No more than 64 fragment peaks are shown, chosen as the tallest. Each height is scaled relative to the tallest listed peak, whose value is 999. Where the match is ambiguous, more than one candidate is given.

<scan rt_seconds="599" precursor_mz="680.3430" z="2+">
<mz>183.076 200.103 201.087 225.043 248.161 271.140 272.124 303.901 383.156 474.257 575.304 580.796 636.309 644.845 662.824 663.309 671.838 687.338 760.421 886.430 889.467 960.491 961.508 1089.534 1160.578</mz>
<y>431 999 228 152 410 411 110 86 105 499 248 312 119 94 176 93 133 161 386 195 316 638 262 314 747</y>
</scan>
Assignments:
248.161,y2
474.257,y4
575.304,y5
760.421,y7
889.467,y8
960.491,y9
1089.534,y10
1160.578,y11
580.796,y11++
200.103,b2
271.140,b3
886.430,b9
636.309,y12-NH3++
183.076,b2-NH3
383.156,b4-NH3
671.838,p-NH3++
201.087,internal-AE
272.124,internal-AEA
Call: AQAEAEGKTPETK
How sure: very strong, 99%
Next best: none close
Modified residues: none | Formula: C56H94N16O23 | Bond coverage: 8 of 12 | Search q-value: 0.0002

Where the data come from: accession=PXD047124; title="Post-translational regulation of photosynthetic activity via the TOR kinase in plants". The material is from Nicotiana benthamiana. Conditions of this sample: material: leaf; treatment: biotin labelling; time: 2 h; extract: streptavidin enrichment of biotinylated proteins. Enzyme: trypsin. Fragmentation by HCD; spectra measured on Q Exactive.